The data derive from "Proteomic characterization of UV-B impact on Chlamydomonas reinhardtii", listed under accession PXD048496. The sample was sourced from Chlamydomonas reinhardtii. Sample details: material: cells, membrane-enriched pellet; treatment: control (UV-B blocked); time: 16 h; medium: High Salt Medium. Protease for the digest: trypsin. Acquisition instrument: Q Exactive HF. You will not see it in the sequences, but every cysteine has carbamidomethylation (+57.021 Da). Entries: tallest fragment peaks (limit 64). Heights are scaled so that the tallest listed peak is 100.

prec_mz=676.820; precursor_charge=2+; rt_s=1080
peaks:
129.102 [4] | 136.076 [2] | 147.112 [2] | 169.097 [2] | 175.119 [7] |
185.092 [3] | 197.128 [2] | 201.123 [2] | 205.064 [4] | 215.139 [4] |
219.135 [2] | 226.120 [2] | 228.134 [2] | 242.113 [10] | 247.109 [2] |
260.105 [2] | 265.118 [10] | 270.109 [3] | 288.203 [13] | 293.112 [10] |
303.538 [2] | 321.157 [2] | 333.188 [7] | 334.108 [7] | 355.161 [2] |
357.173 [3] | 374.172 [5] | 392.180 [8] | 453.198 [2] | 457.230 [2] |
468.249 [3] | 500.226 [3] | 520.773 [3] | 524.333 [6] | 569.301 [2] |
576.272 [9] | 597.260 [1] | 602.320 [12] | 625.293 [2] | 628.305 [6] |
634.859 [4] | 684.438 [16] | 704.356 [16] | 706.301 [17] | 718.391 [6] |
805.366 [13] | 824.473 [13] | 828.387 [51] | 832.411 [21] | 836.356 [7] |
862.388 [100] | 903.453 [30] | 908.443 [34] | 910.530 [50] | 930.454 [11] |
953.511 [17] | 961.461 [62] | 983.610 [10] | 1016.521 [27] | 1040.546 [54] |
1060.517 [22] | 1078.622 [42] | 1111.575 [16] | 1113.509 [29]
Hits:
1. EYVVGVEEDASR, probability 0.99
Modified residues: none
Theoretical neutral mass: 1351.6256 Da
Share of listed intensity explained: 31%
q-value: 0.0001
Organism: Chlamydomonas reinhardtii
Measured neutral mass: 1351.625 Da
Ions assigned:
immonium Y 136.076
y1 175.119
a2 265.118
b2 293.112
y3 333.188
b3-H2O 374.172
b3 392.180
y6 706.301
y7 805.366
y8 862.388
y9 961.461
y10 1060.517
Another precursor seems to contribute: M[Oxidation]GELAQTAEDIR/2 at m/z 675.32, with b2 205.064, y2 288.203, b3 334.108, y6 704.356, y7 832.411, y8 903.453